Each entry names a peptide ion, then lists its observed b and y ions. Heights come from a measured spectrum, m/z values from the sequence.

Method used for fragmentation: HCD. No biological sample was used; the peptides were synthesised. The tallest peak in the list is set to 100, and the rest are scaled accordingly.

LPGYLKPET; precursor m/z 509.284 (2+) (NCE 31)
120.066 = 10 y1
211.144 = 6 b2
268.166 = 2 b3
346.161 = 10 y3
431.229 = 7 b4
449.755 = 1 b8^2
452.742 = 100 y8^2
474.256 = 6 y4
587.340 = 4 y5
750.403 = 3 y6
807.425 = 17 y7
904.477 = 8 y8

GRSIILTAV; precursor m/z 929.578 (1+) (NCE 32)
189.123 = 7 y2
214.130 = 80 b2
290.171 = 20 y3
301.162 = 67 b3
403.255 = 20 y4
414.246 = 47 b4
527.330 = 80 b5
640.414 = 80 b6
741.462 = 60 b7
812.499 = 100 b8

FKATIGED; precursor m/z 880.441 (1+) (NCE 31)
276.171 = 88 b2
320.109 = 42 y3
347.208 = 65 b3
433.193 = 47 y4
448.255 = 67 b4
534.241 = 28 y5
561.340 = 100 b5
605.278 = 29 y6
618.361 = 19 b6
733.373 = 25 y7
747.404 = 55 b7

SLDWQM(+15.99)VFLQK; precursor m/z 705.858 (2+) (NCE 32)
147.113 = 56 y1
201.123 = 96 b2
275.171 = 56 y2
316.150 = 100 b3
388.255 = 74 y3
455.247 = 11 y7^2
502.230 = 13 b4
535.324 = 99 y4
548.286 = 18 y8^2
605.800 = 2 y9^2
630.288 = 8 b5
634.392 = 46 y5
777.324 = 8 b6
781.428 = 73 y6
876.392 = 6 b7
909.486 = 63 y7
1023.460 = 3 b8
1095.566 = 34 y8
1210.593 = 53 y9

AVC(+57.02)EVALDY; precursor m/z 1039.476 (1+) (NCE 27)
171.113 = 6 b2
297.108 = 5 y2
331.143 = 24 b3
410.192 = 2 y3
460.186 = 100 b4
481.229 = 2 y4
559.254 = 42 b5
580.298 = 3 y5
630.292 = 42 b6
743.376 = 9 b7
858.403 = 3 b8

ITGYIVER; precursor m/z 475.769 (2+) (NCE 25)
175.119 = 4 y1
215.139 = 40 b2
272.160 = 2 b3
304.162 = 3 y2
340.192 = 1 y5^2
403.230 = 14 y3
419.227 = 4 y7^2
435.224 = 4 b4
516.314 = 22 y4
679.377 = 8 y5
736.399 = 100 y6
837.446 = 48 y7

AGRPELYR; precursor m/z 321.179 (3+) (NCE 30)
129.066 = 3 b2
175.119 = 22 y1
285.167 = 11 b3
338.182 = 24 y2
339.184 = 19 y5^2
417.235 = 7 y6^2
445.746 = 100 y7^2
451.266 = 16 y3
511.262 = 10 b5
580.309 = 6 y4
677.362 = 34 y5

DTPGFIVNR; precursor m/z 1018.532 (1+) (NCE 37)
175.119 = 69 y1
217.082 = 7 b2
289.162 = 15 y2
371.156 = 30 b4
388.230 = 13 y3
501.314 = 10 y4
518.225 = 23 b5
648.383 = 9 y5
802.457 = 39 y7
903.505 = 100 y8

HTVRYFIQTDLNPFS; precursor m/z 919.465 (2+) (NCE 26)
239.114 = 6 b2
253.118 = 8 y2
350.171 = 100 y3
464.214 = 17 y4
494.283 = 4 b4
523.283 = 4 b8^2
573.806 = 2 b9^2
577.298 = 2 y5
631.320 = 33 b10^2
657.347 = 4 b5
687.862 = 21 b11^2
744.883 = 90 b12^2
793.410 = 23 b13^2
804.415 = 6 b6
866.944 = 25 b14^2
917.499 = 17 b7
921.431 = 4 y8
1045.558 = 12 b8
1146.605 = 6 b9
1261.632 = 13 b10
1374.716 = 17 b11
1488.759 = 58 b12

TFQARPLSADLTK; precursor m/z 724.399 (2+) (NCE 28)
147.113 = 41 y1
248.160 = 59 y2
249.123 = 10 b2
361.245 = 41 y3
377.182 = 4 b3
476.271 = 7 y4
544.280 = 22 b10^2
600.341 = 15 y11^2
600.822 = 14 b11^2
604.320 = 21 b5
634.341 = 3 y6
651.346 = 14 b12^2
673.875 = 3 y12^2
814.457 = 10 b7
844.477 = 21 y8
1000.579 = 4 y9
1071.616 = 8 y10
1087.553 = 100 b10
1199.674 = 6 y11
1200.637 = 47 b11
1301.685 = 38 b12